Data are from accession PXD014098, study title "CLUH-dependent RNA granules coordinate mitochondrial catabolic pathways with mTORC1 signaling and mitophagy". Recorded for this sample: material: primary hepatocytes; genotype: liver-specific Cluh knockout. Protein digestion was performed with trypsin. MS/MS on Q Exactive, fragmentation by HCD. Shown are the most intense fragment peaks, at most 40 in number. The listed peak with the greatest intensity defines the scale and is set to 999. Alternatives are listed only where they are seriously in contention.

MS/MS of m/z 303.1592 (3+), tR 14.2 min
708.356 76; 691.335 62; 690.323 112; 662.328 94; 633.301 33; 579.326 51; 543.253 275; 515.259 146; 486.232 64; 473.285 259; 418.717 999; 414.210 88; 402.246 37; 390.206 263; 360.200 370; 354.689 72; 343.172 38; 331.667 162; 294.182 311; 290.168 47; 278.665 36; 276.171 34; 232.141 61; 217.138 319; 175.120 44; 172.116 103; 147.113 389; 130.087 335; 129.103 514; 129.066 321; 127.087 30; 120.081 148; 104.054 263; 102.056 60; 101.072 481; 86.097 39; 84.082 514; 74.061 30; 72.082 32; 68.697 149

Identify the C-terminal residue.
That is lysine (K).

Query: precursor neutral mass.
Neutral mass: 906.456 Da; formula: (m/z − 1.00728) × 3.

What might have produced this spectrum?
AGAEREFK
Probability correct: 99%

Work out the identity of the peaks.
147.113 (y1+), 74.061 (y1++), 294.182 (y2+), 579.326 (y4+), 290.168 (y4++), 354.689 (y5++), 390.206 (y6++), 418.717 (y7++), 129.066 (b2+), 129.103 (y1-H2O+), 130.087 (y1-NH3+), 276.171 (y2-H2O+), 101.072 (a2+), 414.210 (internal GAER), 486.232 (internal AERE), 84.082 (K-NH3 immonium), 102.056 (E immonium), 120.081 (F immonium)

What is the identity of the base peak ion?
You are looking at y7++ at m/z 418.717, which corresponds to the last 7 residues (GAEREFK), charge 2+.

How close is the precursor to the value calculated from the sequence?
The theoretical m/z is 303.1593, which gives an error of -0.2 ppm.